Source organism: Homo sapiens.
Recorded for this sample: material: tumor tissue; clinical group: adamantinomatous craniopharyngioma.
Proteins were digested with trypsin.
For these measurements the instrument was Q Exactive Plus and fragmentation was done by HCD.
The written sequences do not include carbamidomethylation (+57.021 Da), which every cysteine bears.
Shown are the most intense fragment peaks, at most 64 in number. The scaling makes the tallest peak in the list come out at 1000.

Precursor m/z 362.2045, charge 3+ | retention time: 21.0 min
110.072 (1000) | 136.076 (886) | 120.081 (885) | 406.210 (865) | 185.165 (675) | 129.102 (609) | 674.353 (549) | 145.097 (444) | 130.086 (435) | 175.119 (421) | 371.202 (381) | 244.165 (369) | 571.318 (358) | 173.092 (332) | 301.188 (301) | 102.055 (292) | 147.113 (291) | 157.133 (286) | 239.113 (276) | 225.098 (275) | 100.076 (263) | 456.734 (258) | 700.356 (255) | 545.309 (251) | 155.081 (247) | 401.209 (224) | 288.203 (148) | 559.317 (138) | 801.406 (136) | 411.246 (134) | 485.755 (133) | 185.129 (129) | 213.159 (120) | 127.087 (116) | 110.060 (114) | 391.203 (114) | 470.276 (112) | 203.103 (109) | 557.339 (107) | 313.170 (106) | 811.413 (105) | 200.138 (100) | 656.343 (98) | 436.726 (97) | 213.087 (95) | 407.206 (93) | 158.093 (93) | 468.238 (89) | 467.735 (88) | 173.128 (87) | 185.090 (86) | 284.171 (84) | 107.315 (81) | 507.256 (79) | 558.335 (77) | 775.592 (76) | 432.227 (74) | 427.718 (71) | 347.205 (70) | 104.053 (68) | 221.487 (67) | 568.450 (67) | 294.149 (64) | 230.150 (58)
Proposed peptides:
  VLATETVSHK | 0.99
Mods: none
Calculated mass: 1083.5924 Da
Mass error: -0.7 ppm
Explained intensity: 33%
Backbone bonds with an ion: 7 of 9
Protein match: RNA ligase 1 (RLIG1, Q8N999)
Residues: 34-43
Taxon: Homo sapiens
Annotation:
102.055	immonium E
110.072	immonium H
129.102	y1-18
130.086	y1-17
147.113	y1
185.165	a2
213.159	b2
284.171	y2
371.202	y3
401.209	y7^2
427.718	y8-18^2
436.726	y8^2
571.318	y5
700.356	y6
801.406	y7
Likely interfering peptide: ATTHEIMGPK (3+, m/z 362.19): b2 173.092, y2 244.165, y3 301.188, y4 432.227, y5 545.309, y6 674.353, y7 811.413